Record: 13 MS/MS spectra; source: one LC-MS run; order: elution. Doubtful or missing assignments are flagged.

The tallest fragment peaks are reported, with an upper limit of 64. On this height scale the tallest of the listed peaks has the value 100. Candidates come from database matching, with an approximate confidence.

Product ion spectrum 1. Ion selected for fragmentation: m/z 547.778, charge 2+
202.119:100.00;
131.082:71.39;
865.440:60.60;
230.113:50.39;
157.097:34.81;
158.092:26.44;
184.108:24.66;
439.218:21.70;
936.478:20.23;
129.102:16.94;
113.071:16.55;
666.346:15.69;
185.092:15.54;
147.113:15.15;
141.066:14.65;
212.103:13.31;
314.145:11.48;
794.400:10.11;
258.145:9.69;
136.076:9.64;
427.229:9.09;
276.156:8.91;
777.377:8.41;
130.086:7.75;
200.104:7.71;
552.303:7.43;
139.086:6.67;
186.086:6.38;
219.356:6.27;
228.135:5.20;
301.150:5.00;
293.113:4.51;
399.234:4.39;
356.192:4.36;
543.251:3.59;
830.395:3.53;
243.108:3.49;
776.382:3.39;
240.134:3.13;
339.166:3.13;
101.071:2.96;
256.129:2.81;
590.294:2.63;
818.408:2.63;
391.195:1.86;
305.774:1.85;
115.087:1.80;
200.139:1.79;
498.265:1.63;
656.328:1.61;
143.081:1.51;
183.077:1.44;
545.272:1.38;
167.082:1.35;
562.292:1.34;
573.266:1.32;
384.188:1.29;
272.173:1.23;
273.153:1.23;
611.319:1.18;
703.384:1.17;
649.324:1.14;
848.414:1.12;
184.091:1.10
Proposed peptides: {"[Carbamidomethyl]-TAAQNLYEK": "85%"}
Elemental formula: C47H75N13O17
Cleavages seen: 8 of 8
Fragment annotation: Imm-Q = 101.07, int AA-CO = 115.09, y1-H2O+ = 129.10, y1-NH3+ = 130.09, a1+ = 131.08, Imm-Y = 136.08, int AA = 143.08, y1+ = 147.11, int AQ = 200.10, int NL-CO = 200.14, a2+ = 202.12, b2-H2O+ = 212.10, int NL = 228.14, b2+ = 230.11, int QN = 243.11, y2-H2O+ = 258.15, a3+ = 273.15, y2+ = 276.16, int YE = 293.11, b3+ = 301.15, int AQN = 314.15, int QNL = 356.19, int NLY = 391.20, int AQNL = 427.23, y3+ = 439.22, b5+ = 543.25, y4+ = 552.30, y5-NH3+ = 649.32, y5+ = 666.35, y6-NH3+ = 777.38, y6+ = 794.40, y7-NH3+ = 848.41, y7+ = 865.44, y8+ = 936.48

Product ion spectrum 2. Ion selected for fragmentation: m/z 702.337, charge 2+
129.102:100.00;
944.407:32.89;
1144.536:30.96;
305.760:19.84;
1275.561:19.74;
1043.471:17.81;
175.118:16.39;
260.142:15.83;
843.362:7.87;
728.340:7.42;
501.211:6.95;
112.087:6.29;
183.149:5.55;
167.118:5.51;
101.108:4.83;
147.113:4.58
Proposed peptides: {"KMTVTDQVN[Ammonia-loss]C[Carbamidomethyl]PK": "65%", "KMTVTDQ[Ammonia-loss]VNC[Carbamidomethyl]PK": "5%"}
Fragment annotation (best match): a1+ = 101.11, y1-H2O+ = 129.10, y1+ = 147.11, b2+ = 260.14, y4+ = 501.21, y6+ = 728.34, y7+ = 843.36, y8+ = 944.41, y9+ = 1043.47, y10+ = 1144.54, y11+ = 1275.56

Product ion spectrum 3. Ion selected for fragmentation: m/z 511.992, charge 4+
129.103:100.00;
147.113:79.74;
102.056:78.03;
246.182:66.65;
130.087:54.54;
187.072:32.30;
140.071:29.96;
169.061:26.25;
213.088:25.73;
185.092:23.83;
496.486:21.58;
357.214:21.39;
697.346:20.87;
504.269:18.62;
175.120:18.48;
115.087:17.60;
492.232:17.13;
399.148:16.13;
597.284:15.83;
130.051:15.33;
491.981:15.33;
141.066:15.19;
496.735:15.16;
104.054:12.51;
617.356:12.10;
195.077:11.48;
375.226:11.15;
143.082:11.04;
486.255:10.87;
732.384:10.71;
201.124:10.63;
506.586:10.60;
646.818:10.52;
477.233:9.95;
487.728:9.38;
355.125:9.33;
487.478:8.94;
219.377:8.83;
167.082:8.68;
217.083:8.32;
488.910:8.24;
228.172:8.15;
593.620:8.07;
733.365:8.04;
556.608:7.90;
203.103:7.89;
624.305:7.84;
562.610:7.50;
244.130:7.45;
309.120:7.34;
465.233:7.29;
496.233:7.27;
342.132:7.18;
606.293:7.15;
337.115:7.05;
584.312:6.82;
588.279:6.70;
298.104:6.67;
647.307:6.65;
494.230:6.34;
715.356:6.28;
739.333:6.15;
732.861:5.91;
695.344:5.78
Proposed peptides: {"ETEGLRQEMSKDLEEVK with an aluminium ion in place of three protons (+23.958 Da) (unlocalised)": "40%"}
Fragment annotation: a1+ = 102.06, Imm-M = 104.05, y1-H2O+ = 129.10, y1-NH3+ = 130.09, y1+ = 147.11, int EG-H2O = 169.06, int EG = 187.07, a2+ = 203.10, b2-H2O+ = 213.09, y2-H2O+ = 228.17, y2+ = 246.18, b3-H2O+ = 342.13, y3-H2O+ = 357.21, y3+ = 375.23, y8-H2O++ = 477.23, y4-H2O+ = 486.26, y4+ = 504.27, y14+++ = 562.61, y5+ = 617.36

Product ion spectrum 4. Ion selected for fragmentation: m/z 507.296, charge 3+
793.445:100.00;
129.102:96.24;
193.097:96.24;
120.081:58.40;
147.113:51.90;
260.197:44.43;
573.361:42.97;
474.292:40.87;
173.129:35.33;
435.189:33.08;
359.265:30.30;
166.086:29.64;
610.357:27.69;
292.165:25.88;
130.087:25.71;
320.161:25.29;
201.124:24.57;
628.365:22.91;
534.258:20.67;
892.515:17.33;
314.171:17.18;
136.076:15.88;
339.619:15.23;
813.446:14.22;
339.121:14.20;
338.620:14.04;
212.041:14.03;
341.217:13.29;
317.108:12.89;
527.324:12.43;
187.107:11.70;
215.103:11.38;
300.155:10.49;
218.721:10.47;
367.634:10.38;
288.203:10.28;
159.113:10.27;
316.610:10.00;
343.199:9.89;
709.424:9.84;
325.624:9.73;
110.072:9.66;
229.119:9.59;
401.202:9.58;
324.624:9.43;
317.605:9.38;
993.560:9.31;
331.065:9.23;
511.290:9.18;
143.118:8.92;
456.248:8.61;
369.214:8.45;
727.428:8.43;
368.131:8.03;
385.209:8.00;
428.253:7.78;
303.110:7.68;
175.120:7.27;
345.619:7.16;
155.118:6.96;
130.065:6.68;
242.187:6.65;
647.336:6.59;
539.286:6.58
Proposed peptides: none found

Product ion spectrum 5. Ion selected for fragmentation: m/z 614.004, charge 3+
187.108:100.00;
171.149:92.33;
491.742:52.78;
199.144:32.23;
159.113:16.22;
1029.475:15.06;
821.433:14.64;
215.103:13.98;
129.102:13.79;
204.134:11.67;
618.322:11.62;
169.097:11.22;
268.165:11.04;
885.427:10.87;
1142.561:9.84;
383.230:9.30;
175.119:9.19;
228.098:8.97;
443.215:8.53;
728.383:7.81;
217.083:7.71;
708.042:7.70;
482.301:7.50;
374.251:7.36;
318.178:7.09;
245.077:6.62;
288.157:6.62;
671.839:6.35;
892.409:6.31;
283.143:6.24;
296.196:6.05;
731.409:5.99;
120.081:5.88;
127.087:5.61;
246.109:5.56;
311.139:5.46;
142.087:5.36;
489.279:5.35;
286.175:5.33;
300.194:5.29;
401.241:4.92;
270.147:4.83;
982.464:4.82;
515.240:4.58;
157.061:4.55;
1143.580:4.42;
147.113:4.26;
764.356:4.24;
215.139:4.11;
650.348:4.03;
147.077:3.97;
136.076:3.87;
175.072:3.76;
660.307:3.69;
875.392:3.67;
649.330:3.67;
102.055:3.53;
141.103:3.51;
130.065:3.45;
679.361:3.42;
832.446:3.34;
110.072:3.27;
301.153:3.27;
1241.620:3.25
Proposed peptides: {"VVSVLTVLHQDW[Dioxidation]LNGK": "90%"}
Elemental formula: C83H134N22O25
Cleavages seen: 13 of 15
Fragment annotation: Imm-H = 110.07, y1-H2O+ = 129.10, y1+ = 147.11, a2+ = 171.15, y2-NH3+ = 187.11, b2+ = 199.14, y2+ = 204.13, int LT = 215.14, b3-H2O+ = 268.17, b3+ = 286.18, int SVL = 300.19, y3-NH3+ = 301.15, y3+ = 318.18, int SVLT = 401.24, y8++ = 515.24, y5+ = 649.33, y11++ = 671.84, y12++ = 728.38, y6+ = 764.36, y14++ = 821.43, y7-NH3+ = 875.39, y7+ = 892.41, y8+ = 1029.48, y9+ = 1142.56, y10+ = 1241.62

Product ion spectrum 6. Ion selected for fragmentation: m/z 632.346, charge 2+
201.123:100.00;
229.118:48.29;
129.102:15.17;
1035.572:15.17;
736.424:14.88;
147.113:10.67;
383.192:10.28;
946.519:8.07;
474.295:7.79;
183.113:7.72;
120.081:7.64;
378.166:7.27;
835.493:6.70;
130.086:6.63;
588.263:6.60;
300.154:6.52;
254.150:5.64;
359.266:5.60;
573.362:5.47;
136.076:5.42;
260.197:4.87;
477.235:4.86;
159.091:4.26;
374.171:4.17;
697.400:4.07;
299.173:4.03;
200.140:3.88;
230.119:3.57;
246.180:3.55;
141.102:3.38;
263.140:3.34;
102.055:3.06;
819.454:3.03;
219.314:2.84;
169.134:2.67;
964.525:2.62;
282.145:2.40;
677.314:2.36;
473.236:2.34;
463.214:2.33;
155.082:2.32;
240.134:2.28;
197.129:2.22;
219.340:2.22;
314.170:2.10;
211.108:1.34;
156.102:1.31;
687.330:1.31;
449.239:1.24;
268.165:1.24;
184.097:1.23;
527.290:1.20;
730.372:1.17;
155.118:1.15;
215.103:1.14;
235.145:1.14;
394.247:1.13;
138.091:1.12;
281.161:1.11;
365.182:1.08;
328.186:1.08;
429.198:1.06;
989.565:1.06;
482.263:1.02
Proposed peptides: {"DLAT[Formyl]VYVDVLK": "90%"}
Elemental formula: C58H94N12O19
Cleavages seen: 9 of 10
Fragment annotation: y1-H2O+ = 129.10, y1-NH3+ = 130.09, Imm-Y = 136.08, y1+ = 147.11, a2+ = 201.12, b2-H2O+ = 211.11, int VD = 215.10, b2+ = 229.12, int VY-CO = 235.15, y2+ = 260.20, int VY = 263.14, b3-H2O+ = 282.15, b3+ = 300.15, int LAT[Formyl] = 314.17, int DVL = 328.19, y3+ = 359.27, int YVD = 378.17, b4+ = 429.20, y4+ = 474.30, int VYVD = 477.24, y5+ = 573.36, y6+ = 736.42, y7+ = 835.49, y8-H2O+ = 946.52, y9+ = 1035.57

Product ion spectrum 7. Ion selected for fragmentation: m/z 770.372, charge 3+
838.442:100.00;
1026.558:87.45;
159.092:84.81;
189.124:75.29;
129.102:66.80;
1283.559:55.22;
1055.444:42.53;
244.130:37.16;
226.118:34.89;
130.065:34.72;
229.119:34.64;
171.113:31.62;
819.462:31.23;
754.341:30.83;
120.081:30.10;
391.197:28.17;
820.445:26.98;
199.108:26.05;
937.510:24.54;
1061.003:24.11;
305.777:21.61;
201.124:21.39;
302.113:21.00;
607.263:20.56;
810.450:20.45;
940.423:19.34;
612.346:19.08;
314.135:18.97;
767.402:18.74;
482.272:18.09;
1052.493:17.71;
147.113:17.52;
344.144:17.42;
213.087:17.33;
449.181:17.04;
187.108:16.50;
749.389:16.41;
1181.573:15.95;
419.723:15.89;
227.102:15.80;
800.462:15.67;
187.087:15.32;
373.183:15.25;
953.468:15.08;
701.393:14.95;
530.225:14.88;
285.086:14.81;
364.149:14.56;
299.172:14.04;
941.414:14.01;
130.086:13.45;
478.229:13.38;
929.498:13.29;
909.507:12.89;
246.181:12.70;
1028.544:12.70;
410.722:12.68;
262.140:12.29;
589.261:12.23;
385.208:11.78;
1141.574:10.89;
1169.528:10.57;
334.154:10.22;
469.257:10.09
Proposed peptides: {"DKFSEFWDLDPEVRPTSAVA": "99%"}
Elemental formula: C105H153N25O34
Cleavages seen: 12 of 19
Fragment annotation: Imm-F = 120.08, Imm-W = 159.09, y2-H2O+ = 171.11, y2+ = 189.12, int PT = 199.11, int DL-CO = 201.12, int DP = 213.09, b2-H2O+ = 226.12, b2-NH3+ = 227.10, int DL = 229.12, b2+ = 244.13, int WD = 302.11, int FW = 334.15, int DLD = 344.14, int FSE = 364.15, b3-H2O+ = 373.18, b3+ = 391.20, int FWD = 449.18, b4+ = 478.23, int PEVR = 482.27, int WDLD = 530.23, b5-H2O+ = 589.26, y7+ = 701.39, b6+ = 754.34, y8+ = 800.46, y9+ = 929.50, b7+ = 940.42, y10+ = 1026.56, b18-NH3++ = 1052.49, b8+ = 1055.44, b18++ = 1061.00, y11+ = 1141.57, b10+ = 1283.56

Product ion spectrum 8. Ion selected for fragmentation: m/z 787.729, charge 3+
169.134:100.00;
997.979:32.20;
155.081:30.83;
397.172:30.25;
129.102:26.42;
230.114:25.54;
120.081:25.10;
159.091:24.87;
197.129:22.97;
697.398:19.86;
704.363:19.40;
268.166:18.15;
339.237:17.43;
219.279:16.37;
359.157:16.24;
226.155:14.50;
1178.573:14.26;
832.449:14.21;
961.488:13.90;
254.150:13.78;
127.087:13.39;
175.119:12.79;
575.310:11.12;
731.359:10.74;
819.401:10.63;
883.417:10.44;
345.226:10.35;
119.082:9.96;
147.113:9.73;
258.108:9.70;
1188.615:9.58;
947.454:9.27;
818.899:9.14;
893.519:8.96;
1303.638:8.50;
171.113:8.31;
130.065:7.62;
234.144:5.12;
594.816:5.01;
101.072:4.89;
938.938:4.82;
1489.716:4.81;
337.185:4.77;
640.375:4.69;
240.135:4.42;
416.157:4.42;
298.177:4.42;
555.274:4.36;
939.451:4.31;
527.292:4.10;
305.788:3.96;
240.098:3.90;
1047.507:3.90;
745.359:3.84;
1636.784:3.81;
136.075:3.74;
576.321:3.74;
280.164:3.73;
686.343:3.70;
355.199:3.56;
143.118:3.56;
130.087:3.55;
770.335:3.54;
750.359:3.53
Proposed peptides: {"LGPVTQEFWDNLEKETEGLR": "99%"}
Elemental formula: C105H161N27O35
Cleavages seen: 15 of 19
Fragment annotation: Imm-Q = 101.07, Imm-F = 120.08, a2+ = 143.12, Imm-W = 159.09, b2+ = 171.11, y1+ = 175.12, int GPV = 254.15, b3+ = 268.17, int PVT-H2O = 280.16, int PVT = 298.18, y3+ = 345.23, int GPVT = 355.20, int TQE = 359.16, int WDN = 416.16, int PVTQE = 555.27, y5+ = 575.31, y10++ = 594.82, y6-H2O+ = 686.34, y6+ = 704.36, y12++ = 745.36, y13++ = 818.90, y13++ iso1 = 819.40, y7+ = 832.45, y14++ = 883.42, y15-NH3++ = 938.94, y15++ = 947.45, y8+ = 961.49, y16++ = 997.98, y17++ = 1047.51, y10+ = 1188.62, y11+ = 1303.64, y12+ = 1489.72, y13+ = 1636.78

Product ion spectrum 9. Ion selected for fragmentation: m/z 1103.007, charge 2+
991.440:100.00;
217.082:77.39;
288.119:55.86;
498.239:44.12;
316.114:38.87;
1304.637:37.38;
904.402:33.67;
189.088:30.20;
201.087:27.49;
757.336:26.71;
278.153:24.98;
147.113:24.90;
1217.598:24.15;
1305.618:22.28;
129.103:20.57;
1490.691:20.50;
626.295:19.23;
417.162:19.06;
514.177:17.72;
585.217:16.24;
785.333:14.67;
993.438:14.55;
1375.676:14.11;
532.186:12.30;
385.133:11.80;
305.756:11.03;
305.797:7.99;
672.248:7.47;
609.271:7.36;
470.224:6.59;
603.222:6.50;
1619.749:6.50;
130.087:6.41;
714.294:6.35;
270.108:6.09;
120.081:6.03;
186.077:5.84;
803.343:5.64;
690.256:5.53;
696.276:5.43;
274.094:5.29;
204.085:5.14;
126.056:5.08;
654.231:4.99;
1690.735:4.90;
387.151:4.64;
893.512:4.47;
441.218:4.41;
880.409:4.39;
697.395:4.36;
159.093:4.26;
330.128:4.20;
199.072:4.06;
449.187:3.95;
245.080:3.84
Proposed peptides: {"ARASEAEDASLLSFMQGYMK": "90%"}
Elemental formula: C94H149N25O32S2
Cleavages seen: 13 of 19
Fragment annotation: Imm-F = 120.08, y1-H2O+ = 129.10, y1-NH3+ = 130.09, y1+ = 147.11, int SE-CO = 189.09, int SE-H2O = 199.07, int EA = 201.09, int SE = 217.08, int ASE-H2O = 270.11, y2+ = 278.15, int ASE = 288.12, int AED = 316.11, int EAE = 330.13, int AEDA = 387.15, int SEAE = 417.16, y3+ = 441.22, y4+ = 498.24, y5-NH3+ = 609.27, y5+ = 626.30, y6+ = 757.34, y7+ = 904.40, y8+ = 991.44, y10+ = 1217.60, y11+ = 1304.64, y12+ = 1375.68, y13+ = 1490.69, y14+ = 1619.75

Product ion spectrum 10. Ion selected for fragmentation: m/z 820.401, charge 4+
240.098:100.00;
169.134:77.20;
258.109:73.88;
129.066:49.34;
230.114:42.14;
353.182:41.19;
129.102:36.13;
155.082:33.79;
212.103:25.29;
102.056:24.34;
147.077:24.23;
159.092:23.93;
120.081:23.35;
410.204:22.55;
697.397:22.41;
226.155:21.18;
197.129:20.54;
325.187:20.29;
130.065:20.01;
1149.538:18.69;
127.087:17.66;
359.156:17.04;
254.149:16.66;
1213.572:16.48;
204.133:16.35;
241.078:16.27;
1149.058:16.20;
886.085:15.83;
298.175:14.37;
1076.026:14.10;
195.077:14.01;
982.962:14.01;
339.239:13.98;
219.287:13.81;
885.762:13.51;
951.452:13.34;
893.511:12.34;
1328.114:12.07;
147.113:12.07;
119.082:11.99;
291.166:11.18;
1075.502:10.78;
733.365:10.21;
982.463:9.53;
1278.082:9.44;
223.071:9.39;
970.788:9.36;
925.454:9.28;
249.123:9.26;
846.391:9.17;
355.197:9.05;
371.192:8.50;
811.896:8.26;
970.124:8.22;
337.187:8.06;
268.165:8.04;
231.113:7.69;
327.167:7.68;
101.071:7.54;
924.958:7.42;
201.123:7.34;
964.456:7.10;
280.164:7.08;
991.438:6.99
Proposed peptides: {"EQLGPVTQEFWDNLEK[Carbamidomethyl]ETEGLRQEMSK": "10%", "EQLGPVTQEFWDNLEKETEGLRQE[Carbamidomethyl]MSK": "5%", "EQLGPVTQEFWDNLEKETE[Carbamidomethyl]GLRQEMSK": "5%", "EQLGPVTQEFWDNLE[Carbamidomethyl]KETEGLRQEMSK": "5%"}
Fragment annotation (best match): Imm-Q = 101.07, a1+ = 102.06, Imm-F = 120.08, int GP-CO = 127.09, y1-H2O+ = 129.10, y1+ = 147.11, int GP = 155.08, Imm-W = 159.09, int PV-CO = 169.13, int PV = 197.13, int VT = 201.12, a2+ = 230.11, b2-H2O+ = 240.10, b2-NH3+ = 241.08, int GPV = 254.15, b2+ = 258.11, int LGP = 268.17, int PVT-H2O = 280.16, int PVT = 298.18, b3-H2O+ = 353.18, int GPVT = 355.20, int TQE = 359.16, b3+ = 371.19, b4-H2O+ = 410.20, y21+++ = 885.76, y15++ = 924.96, y15++ iso1 = 925.45, b9-H2O+ = 964.46, y24+++ = 970.12, y16++ = 982.46, y16++ iso1 = 982.96, y17++ = 1075.50, y18++ = 1149.06, y19++ = 1213.57, y21++ = 1328.11

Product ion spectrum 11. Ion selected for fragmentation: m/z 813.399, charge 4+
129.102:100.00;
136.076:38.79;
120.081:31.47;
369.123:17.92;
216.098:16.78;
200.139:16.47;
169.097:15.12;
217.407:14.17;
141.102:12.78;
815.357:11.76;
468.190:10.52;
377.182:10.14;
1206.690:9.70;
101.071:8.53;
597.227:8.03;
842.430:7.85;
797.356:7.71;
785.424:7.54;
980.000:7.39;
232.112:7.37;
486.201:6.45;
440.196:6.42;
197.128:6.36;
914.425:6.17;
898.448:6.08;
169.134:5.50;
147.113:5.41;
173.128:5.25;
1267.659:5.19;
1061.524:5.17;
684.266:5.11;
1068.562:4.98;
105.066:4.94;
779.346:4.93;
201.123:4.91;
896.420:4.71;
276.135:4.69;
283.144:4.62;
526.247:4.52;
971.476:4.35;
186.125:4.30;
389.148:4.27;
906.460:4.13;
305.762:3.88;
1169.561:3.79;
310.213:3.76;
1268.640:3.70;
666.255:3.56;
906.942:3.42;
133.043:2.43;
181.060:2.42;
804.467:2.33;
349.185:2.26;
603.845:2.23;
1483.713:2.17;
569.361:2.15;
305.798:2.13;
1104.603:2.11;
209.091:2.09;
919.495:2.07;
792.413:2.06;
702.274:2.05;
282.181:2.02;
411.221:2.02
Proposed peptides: {"EPC[Carbamidomethyl]VESLVSQYFQTVTDYGKDLMEK[Carbamidomethyl]VK": "35%", "EPC[Carbamidomethyl]VESLVSQYFQTVTDYGKDLME[Carbamidomethyl]KVK": "25%", "EPC[Carbamidomethyl]VESLVSQYFQTVTDYGKDLM[Carbamidomethyl]EKVK": "10%"}
Fragment annotation (best match): Imm-Q = 101.07, Imm-F = 120.08, y1-H2O+ = 129.10, Imm-C(cam) = 133.04, Imm-Y = 136.08, y1+ = 147.11, b2-H2O+ = 209.09, int YGK = 349.19, b3-H2O+ = 369.12, int FQT = 377.18, int C[Carbamidomethyl]VE = 389.15, b4-H2O+ = 468.19, b4+ = 486.20, b5-H2O+ = 597.23, b6-H2O+ = 684.27, b6+ = 702.27, b7-H2O+ = 797.36, y6+ = 804.47, b7+ = 815.36, y14++ = 842.43, b8-H2O+ = 896.42, y15++ = 906.46, b8+ = 914.43, y7+ = 919.50, y16-NH3++ = 971.48, y16++ = 980.00, y17++ = 1061.52, y9+ = 1104.60, y10+ = 1267.66

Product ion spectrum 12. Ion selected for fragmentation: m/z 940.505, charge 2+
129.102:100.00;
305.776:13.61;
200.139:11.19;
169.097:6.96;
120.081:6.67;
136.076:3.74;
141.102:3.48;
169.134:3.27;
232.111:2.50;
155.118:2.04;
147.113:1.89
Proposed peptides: unassigned

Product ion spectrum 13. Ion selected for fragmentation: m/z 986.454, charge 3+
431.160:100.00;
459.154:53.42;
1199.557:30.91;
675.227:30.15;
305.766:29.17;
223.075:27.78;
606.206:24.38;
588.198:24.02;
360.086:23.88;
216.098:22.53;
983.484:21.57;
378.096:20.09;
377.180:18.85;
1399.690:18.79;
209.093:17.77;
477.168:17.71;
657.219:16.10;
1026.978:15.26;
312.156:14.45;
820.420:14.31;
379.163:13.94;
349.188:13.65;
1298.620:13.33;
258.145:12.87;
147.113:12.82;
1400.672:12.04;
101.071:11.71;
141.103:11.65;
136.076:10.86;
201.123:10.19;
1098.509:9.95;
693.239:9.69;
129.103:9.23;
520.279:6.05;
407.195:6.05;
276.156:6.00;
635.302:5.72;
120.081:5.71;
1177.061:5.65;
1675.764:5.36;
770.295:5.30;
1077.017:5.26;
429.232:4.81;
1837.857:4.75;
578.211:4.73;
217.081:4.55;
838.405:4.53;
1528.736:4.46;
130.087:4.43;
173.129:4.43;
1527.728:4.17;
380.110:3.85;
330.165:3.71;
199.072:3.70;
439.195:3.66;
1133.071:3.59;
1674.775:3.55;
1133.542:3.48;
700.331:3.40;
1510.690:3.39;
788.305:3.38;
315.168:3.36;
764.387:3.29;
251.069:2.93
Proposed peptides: {"EPC[Trioxidation]VESLVSQYFQTVTDYGKDLMEK": "90%"}
Elemental formula: C128H197N29O47S2
Cleavages seen: 18 of 24
Fragment annotation: Imm-Q = 101.07, Imm-F = 120.08, y1-H2O+ = 129.10, y1-NH3+ = 130.09, Imm-Y = 136.08, y1+ = 147.11, int SL-CO = 173.13, int ES-H2O = 199.07, int SL = 201.12, b2-H2O+ = 209.09, int SQ = 216.10, int ES = 217.08, int C[Trioxidation]V-CO = 223.08, int C[Trioxidation]V = 251.07, y2-H2O+ = 258.15, y2+ = 276.16, int ESL-H2O = 312.16, int VSQ = 315.17, int ESL = 330.17, int YGK = 349.19, b3-H2O+ = 360.09, int FQT = 377.18, b3+ = 378.10, int SQY = 379.16, int C[Trioxidation]VE = 380.11, y3+ = 407.20, int VESL = 429.23, int QYF = 439.20, b4-H2O+ = 459.15, b4+ = 477.17, y4+ = 520.28, a5+ = 578.21, b5-H2O+ = 588.20, b5+ = 606.21, y5+ = 635.30, b6-H2O+ = 675.23, b6+ = 693.24, y12++ = 700.33, b7-H2O+ = 788.31, y7+ = 820.42, y8+ = 983.48, y17++ = 1026.98, y9+ = 1098.51, y19++ = 1133.07, y10+ = 1199.56, y11+ = 1298.62, y12+ = 1399.69, y13-NH3+ = 1510.69, y13+ = 1527.73, y13+ iso1 = 1528.74, y15+ = 1837.86

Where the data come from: The sample is from Homo sapiens. Experimental condition: material: HDL from plasma; clinical group: healthy control (potential kidney donor). Protein digestion was performed with trypsin. The mass spectrometer was Q Exactive.